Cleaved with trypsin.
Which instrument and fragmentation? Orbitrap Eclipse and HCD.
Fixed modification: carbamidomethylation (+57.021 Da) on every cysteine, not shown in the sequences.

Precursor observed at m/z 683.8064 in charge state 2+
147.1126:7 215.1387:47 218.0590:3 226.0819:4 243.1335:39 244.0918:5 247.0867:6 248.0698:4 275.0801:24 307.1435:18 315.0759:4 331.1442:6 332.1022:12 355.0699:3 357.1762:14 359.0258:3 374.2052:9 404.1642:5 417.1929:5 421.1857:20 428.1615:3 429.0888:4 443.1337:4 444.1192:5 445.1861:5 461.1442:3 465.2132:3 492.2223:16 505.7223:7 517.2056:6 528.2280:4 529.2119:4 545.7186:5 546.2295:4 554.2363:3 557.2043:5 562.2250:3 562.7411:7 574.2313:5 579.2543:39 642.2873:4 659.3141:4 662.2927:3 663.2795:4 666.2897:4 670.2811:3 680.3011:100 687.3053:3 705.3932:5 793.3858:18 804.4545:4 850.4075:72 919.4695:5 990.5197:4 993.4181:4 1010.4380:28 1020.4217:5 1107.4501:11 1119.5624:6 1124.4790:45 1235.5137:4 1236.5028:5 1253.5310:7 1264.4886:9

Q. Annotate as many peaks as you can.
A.
y1	147.1126
y2	307.1435
y3	421.1857
y4	492.2223
y5	579.2543
y6	680.3011
y7	793.3858
y8	850.4075
y9	1010.4380
y9^2	505.7223
y10	1124.4790
y10^2	562.7411
y11	1253.5310
b2	243.1335
b3	357.1762
b4	517.2056
b5	574.2313
b6	687.3053
y5-NH3	562.2250
y6-H2O	662.2927
y6-NH3	663.2795
y8-NH3^2	417.1929
y9-NH3	993.4181
y10-NH3	1107.4501
y10-NH3^2	554.2363
y11-H2O	1235.5137
y11-NH3	1236.5028
b5-NH3	557.2043
b6-NH3	670.2811
a2	215.1387
a5	546.2295
a6	659.3141
int. CG	218.0590
int. EN-H2O	226.0819
int. EN	244.0918
int. NC-CO	247.0867
int. NC	275.0801
int. CGI	331.1442
int. NCG	332.1022
int. NCGI	445.1861
int. ENCG	461.1442

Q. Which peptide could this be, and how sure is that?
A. LENCGITSANCK, 99%